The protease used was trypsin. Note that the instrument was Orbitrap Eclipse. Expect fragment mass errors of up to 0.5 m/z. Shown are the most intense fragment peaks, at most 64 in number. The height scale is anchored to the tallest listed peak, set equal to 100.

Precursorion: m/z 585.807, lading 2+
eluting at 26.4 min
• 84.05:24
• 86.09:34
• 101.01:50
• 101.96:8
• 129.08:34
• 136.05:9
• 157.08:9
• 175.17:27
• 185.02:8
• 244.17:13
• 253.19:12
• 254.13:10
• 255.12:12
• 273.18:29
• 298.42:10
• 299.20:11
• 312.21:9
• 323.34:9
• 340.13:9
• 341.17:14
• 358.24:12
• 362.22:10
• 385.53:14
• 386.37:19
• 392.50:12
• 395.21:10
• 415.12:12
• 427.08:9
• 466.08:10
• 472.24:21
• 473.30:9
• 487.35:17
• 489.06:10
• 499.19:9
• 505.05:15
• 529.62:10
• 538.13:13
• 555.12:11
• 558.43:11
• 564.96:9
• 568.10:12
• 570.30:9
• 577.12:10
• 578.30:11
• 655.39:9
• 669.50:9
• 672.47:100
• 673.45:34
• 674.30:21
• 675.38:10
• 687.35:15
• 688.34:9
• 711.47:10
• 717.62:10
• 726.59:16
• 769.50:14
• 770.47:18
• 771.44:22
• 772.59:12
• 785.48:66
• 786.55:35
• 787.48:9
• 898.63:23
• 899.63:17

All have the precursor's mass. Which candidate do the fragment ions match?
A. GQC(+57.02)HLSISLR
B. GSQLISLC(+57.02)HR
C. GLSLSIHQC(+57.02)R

Select B (GSQLISLC(+57.02)HR). b and y ions matched: 4 for A, 9 for B and 2 for C.

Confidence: firm, 99%
What each peak is: Imm-L/I at 86.09; y1 at 175.17; b3-H2O at 255.12; b3 at 273.18; y2 at 312.21; a4 at 358.24; b4 at 386.37; y3 at 472.24; y3 isotope at 473.30; parent-H2O^2+ at 577.12; y5-NH3 at 655.39; y5 at 672.47; y5 isotope at 673.45; y6 at 785.48; y6 isotope at 786.55; y7 at 898.63